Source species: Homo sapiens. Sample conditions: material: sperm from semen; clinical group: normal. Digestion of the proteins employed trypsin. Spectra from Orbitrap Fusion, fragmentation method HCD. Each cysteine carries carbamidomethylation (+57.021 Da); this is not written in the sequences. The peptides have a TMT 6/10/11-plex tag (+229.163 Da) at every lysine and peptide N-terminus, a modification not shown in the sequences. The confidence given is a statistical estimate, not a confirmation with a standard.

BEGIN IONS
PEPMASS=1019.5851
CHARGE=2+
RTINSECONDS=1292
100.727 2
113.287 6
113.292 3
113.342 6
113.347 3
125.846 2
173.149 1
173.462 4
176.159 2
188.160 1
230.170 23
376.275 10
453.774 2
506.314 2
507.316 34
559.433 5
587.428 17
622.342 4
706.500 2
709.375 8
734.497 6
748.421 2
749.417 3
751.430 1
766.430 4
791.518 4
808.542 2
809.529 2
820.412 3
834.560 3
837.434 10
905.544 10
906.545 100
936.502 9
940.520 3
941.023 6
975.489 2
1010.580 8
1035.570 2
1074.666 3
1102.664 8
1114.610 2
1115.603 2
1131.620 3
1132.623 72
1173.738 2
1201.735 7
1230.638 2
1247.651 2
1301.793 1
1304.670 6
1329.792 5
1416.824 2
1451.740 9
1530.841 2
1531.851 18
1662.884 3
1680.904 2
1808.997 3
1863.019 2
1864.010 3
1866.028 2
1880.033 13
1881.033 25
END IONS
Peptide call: KFGDPVVQSDMK, probability 99%
Modifications: only the fixed ones; Elemental formula: C83[13C]12H155N18[15N]3O25S; Monoisotopic mass: 2037.1537 Da; Precursor error: +0.9 ppm; Explained intensity: 76%; Cleavages seen: 11 of 11; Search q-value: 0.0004; Protein match: Heat shock 70 kDa protein 1A (HSPA1A, P0DMV8); Protein positions: 77-88; Order not shown by the fragments: none
Assigned peaks: 230.170 [intact tag], 376.275 [y1], 507.316 [y2], 559.433 [a1], 587.428 [b1], 622.342 [y3], 706.500 [a2], 709.375 [y4], 734.497 [b2], 766.430 [b10 2+], 791.518 [b3], 820.412 [y5-NH3], 837.434 [y5], 906.545 [b4], 936.502 [y6], 1010.580 [prec-H2O 2+], 1035.570 [y7], 1074.666 [a6], 1102.664 [b6], 1114.610 [y8-H2O], 1115.603 [y8-NH3], 1132.623 [y8], 1173.738 [a7], 1201.735 [b7], 1247.651 [y9], 1301.793 [a8], 1304.670 [y10], 1329.792 [b8], 1416.824 [b9], 1451.740 [y11], 1531.851 [b10], 1662.884 [b11]